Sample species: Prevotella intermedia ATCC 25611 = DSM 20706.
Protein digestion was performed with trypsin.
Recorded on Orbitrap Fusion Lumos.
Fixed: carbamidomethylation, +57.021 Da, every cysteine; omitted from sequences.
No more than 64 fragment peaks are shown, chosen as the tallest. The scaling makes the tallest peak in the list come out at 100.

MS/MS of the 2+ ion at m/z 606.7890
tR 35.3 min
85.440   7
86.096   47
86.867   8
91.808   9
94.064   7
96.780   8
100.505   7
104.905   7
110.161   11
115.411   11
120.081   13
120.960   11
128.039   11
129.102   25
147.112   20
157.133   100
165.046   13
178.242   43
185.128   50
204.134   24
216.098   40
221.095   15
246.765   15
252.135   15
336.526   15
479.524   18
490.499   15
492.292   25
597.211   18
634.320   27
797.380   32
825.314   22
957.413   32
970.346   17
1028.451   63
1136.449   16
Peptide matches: {"AIACYW[Oxidation]IDGK": "favoured"}
Annotated peaks:
y1 147.112
y2 204.134
y5 634.320
y6 797.380
y7 957.413
y8 1028.451
b2 185.128
y1-H2O 129.102
a2 157.133
internal-ACYW[Oxidation] 597.211
immonium L/I 86.096